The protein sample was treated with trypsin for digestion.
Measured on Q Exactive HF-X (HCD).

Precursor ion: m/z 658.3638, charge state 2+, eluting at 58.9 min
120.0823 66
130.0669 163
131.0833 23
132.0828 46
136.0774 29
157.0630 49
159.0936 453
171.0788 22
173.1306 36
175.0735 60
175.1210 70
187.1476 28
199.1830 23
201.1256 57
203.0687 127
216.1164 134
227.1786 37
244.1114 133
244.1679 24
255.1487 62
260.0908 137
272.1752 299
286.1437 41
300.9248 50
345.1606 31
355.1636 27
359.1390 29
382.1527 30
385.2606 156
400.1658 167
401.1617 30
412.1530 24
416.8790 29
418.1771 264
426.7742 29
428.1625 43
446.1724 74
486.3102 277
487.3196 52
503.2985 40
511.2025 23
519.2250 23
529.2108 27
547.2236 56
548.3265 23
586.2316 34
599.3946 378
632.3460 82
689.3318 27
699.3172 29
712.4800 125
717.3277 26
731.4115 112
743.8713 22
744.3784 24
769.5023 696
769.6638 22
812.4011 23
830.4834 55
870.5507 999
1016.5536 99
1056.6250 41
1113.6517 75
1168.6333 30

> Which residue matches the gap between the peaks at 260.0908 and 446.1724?
The interval measures 186.0816 and matches tryptophan (W), residue mass 186.0793.

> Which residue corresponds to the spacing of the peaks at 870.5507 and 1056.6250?
The observed gap, 186.0743, agrees with the residue mass of tryptophan (W), 186.0793.

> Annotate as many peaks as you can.
y1 175.1210
y2 272.1752
y3 385.2606
y4 486.3102
y5 599.3946
y6 712.4800
y7 769.5023
y8 870.5507
y9 1056.6250
y10 1113.6517
b2 203.0687
b3 260.0908
b4 446.1724
b5 547.2236
b7 717.3277
y2-NH3 255.1487
y8-H2O++ 426.7742
y10-H2O++ 548.3265
b4-H2O 428.1625
b5-H2O 529.2108
b6-H2O 586.2316
b7-H2O 699.3172
b8-H2O 812.4011
a2 175.0735
a4 418.1771
a5 519.2250
a7 689.3318
internal-LL-CO 199.1830
internal-GW-CO 216.1164
internal-LL 227.1786
internal-GW 244.1114
internal-GWT 345.1606
internal-DGW 359.1390
immonium W 159.0936

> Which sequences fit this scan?
SDGWTGLLTLPR
Confidence: very high

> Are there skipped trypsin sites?
Count: 0.

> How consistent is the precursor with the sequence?
With a calculated m/z of 658.3539, the error comes to +15.1 ppm.

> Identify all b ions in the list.
b2, b3, b4, b5 and b7.

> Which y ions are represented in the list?
y1, y2, y3, y4, y5, y6, y7, y8, y9 and y10.